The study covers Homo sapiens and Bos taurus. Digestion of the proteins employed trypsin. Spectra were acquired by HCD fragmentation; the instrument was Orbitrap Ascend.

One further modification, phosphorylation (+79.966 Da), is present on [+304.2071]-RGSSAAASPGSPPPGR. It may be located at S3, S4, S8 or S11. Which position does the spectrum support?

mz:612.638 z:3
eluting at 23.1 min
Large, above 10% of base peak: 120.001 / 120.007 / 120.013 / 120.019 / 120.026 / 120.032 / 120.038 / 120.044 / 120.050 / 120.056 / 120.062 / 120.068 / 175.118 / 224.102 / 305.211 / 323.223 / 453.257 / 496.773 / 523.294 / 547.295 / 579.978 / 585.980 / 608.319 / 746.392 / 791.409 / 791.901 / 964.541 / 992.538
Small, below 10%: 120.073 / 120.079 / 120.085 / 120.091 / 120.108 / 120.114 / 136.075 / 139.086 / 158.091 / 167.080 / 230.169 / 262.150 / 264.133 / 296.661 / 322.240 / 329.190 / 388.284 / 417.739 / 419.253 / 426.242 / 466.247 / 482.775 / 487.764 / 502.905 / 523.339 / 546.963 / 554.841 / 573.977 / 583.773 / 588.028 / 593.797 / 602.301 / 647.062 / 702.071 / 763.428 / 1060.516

The observation of b_8^2 at 496.773 and b_8 at 992.538 is consistent with S11 and inconsistent with S8. For b_7^2 at 453.257, b_8^2 at 496.773 and b_8 at 992.538, S11 gives a match and placement on S4 gives none. b_7^2 at 453.257, b_8^2 at 496.773 and b_8 at 992.538 can be explained by S11 but not by S3. The modified residue is S11: [+304.2071]-RGSSAAASPGS[+79.9663]PPPGR.

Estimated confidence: very high, 99%
Peaks accounted for: y_1 175.12, y_3 329.19, y_4 426.24, y_5 523.29, y_5^2 262.15, b_5 763.43, b_6^2 417.74, b_7^2 453.26, b_8 992.54, b_8^2 496.77, y_1-NH3 158.09, y_6-H3PO4^2 296.66, y_8-H3PO4 746.39, b_8-H2O^2 487.76, b_11-H3PO4^2 608.32, a_8 964.54, precursor-H3PO4^3 579.98, whole tag 305.21